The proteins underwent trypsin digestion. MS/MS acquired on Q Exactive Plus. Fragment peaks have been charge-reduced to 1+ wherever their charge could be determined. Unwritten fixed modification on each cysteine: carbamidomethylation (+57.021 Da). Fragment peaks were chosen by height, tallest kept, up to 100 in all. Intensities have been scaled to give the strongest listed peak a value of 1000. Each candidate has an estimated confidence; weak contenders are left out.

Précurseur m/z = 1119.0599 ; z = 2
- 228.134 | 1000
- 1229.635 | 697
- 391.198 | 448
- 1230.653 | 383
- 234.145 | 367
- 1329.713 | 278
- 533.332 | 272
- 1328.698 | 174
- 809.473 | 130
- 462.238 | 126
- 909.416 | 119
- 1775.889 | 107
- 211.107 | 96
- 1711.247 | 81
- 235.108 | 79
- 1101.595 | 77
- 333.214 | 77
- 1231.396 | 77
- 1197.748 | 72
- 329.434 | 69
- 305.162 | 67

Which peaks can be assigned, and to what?
mz,ion
228.134,b2
1229.635,y11
391.198,b3
234.145,y2
1329.713,y12 13C
533.332,y5
1328.698,y12
809.473,y7
462.238,b4
909.416,b8
1775.889,y16
211.107,b2-17
235.108,internal-YA
1101.595,y9
333.214,y3

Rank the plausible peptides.
VQYAFDNAVGAYEYISLVSK 99%

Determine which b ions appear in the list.
b2, b3, b4 and b8.